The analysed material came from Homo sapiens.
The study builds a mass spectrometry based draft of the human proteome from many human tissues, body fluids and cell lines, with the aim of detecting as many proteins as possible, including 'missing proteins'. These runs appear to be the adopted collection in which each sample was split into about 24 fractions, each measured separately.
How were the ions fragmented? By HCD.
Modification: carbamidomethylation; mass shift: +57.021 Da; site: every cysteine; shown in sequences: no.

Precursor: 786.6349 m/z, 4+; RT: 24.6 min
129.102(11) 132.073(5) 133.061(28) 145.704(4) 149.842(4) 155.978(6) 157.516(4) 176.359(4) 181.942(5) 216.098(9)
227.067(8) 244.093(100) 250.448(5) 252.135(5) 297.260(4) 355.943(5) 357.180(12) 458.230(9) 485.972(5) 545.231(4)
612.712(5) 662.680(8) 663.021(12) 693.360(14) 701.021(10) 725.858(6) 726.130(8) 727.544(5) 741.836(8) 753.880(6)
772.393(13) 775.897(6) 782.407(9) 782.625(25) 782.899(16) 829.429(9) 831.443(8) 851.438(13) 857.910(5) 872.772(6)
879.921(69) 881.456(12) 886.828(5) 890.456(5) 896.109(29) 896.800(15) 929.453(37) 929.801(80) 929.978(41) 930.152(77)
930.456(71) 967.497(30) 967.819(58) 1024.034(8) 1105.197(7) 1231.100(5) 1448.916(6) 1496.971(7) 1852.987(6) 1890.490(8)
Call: DQITAQKEEDKVGGTPSREQDAAQTDGLR
Confidence: probable, 90%
Modifications: none
Mass error: -0.7 ppm
Explained intensity: 43%
Source protein: Synaptopodin-2 (SYNPO2, Q9UMS6)
Residues: 503-531
Protein's organism: Homo sapiens
Residues the ladder does not order: D1-Q2, A5-E9, G13-T15, P16-D21, A22-R29
Matched peaks:
- 216.098: a2
- 227.067: b2-NH3
- 244.093: b2
- 357.180: b3
- 458.230: b4
- 662.680: y19^3
- 693.360: b12^2
- 701.021: y20^3
- 772.393: y14^2
- 831.443: y8
- 879.921: y17^2
- 896.109: y25^3
- 929.453: y18^2
- 929.801: y26^3
- 967.497: y27^3